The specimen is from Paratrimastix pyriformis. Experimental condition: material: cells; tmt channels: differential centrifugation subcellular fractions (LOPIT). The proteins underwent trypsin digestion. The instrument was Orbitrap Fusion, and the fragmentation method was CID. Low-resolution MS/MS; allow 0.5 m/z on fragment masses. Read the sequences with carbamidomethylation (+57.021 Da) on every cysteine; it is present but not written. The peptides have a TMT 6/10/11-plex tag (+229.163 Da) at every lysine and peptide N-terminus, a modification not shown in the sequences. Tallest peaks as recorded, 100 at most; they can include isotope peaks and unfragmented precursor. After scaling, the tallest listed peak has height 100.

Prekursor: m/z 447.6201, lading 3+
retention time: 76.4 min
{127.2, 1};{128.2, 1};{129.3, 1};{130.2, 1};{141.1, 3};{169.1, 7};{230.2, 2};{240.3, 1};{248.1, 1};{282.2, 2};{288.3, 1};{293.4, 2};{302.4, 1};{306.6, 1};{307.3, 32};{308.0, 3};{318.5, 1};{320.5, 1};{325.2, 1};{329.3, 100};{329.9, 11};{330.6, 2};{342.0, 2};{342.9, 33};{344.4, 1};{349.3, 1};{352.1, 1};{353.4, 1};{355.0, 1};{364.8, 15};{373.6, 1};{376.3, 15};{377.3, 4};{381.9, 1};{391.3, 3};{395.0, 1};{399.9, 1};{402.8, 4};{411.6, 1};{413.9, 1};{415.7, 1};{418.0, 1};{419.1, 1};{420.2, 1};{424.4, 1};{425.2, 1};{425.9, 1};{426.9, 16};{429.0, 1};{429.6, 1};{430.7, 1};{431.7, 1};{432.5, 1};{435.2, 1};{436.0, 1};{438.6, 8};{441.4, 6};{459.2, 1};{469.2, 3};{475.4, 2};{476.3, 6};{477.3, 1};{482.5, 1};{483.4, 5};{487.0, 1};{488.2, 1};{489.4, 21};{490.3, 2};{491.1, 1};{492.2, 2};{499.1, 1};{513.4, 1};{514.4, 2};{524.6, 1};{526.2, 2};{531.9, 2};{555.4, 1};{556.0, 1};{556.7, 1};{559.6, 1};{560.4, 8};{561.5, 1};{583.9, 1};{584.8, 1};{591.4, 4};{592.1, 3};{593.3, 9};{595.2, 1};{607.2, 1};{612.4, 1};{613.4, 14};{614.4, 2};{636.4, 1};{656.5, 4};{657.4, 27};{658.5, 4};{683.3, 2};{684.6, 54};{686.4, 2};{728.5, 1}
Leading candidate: FVHAPAIK (near certain, 99%)
Mods: only the fixed ones | Formula: C59[13C]8H107N13[15N]2O13 | Theoretical neutral mass: 1339.8382 Da | Mass error: +0.2 ppm | Cleavages seen: 7 of 7 | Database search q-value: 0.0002 | Protein: U3 small nucleolar RNA-associated protein 25 (PAPYR_2602, A0ABQ8UPP0) | Protein's organism: Paratrimastix pyriformis | Order not fixed by the main ion series: none
Labelled peaks:
b3 2+: 307.3
y4 2+: 329.3
b4 2+: 342.9
y5 2+: 364.8
y1: 376.3
b1: 377.3
b5 2+: 391.3
b6 2+: 426.9
b2: 476.3
b2 iso1: 477.3
y2: 489.4
y2 iso1: 490.3
y3: 560.4
y3 iso1: 561.5
b3: 613.4
b3 iso1: 614.4
y4: 657.4
y4 iso1: 658.5
b4: 684.6